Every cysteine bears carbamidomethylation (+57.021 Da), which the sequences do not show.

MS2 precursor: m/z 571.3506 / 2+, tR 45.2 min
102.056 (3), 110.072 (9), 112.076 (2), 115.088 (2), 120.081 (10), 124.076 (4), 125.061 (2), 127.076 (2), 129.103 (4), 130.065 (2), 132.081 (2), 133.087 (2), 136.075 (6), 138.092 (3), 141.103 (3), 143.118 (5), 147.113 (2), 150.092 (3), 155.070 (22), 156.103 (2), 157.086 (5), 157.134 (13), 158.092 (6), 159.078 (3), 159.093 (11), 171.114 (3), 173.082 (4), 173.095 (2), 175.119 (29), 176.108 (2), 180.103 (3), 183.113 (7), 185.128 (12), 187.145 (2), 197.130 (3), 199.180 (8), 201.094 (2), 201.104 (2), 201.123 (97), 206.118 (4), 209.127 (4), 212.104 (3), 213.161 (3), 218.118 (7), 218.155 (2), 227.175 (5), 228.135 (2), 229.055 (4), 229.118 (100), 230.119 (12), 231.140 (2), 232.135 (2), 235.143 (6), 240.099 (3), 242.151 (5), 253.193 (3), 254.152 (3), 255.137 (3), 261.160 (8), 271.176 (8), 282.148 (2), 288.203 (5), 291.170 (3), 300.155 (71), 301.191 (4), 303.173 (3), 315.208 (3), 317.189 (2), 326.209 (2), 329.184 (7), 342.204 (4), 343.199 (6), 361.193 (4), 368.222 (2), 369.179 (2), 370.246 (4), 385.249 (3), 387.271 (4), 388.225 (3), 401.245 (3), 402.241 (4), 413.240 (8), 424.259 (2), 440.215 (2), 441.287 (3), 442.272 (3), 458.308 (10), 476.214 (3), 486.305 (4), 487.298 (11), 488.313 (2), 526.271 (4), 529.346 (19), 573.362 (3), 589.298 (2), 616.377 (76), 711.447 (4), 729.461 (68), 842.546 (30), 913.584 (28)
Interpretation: DLALLSAAVLR
Conf.: 99%
Close rivals: none
PTMs: none; Monoisotopic mass: 1140.6867 Da; Matched intensity: 69%; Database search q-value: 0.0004; Order not fixed by the main ion series: D1-L2
Assigned peaks: int(AV-CO) (143.118) | int(LA-CO) (157.134) | y1-NH3 (158.092) | int(SA) (159.078) | int(AV) (171.114) | y1 (175.119) | int(LA) (185.128) | int(LL-CO) (199.180) | a2 (201.123) | int(VL) (213.161) | int(LL) (227.175) | b2 (229.118) | int(AAV) (242.151) | y2-NH3 (271.176) | b3-H2O (282.148) | y2 (288.203) | b3 (300.155) | int(SAAV) (329.184) | int(LSAA) (343.199) | y3-NH3 (370.246) | y3 (387.271) | b4 (413.240) | y4 (458.308) | y5 (529.346) | y6 (616.377) | y7-H2O (711.447) | y7 (729.461) | y8 (842.546) | y9 (913.584)

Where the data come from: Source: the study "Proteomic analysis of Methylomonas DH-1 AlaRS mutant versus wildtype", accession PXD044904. The sample was sourced from Methylomonas sp. Sample details: strain: DH-1; material: cells; medium: nitrate mineral salts medium with 20% methane. Protein cleavage by trypsin. For these measurements the instrument was Q Exactive Plus and fragmentation was done by HCD.